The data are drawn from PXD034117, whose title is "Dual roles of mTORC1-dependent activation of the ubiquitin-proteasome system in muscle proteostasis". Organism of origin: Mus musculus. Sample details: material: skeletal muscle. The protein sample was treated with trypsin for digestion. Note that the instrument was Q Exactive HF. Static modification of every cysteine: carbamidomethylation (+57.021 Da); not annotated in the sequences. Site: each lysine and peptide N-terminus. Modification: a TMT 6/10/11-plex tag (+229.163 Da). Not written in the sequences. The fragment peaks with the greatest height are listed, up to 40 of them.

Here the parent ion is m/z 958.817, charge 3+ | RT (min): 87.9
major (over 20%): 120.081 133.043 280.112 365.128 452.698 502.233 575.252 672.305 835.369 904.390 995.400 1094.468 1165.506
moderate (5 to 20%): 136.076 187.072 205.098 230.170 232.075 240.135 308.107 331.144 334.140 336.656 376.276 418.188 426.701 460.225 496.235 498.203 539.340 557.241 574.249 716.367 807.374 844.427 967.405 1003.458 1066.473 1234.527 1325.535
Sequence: EEIDQM(ox)FAAFPPDVTGNLDYK
Conf.: weak, 60%
Ions assigned:
120.081	immonium F
136.076	immonium Y
230.170	whole tag
376.276	y1
539.340	y2
716.367	b4
844.427	b5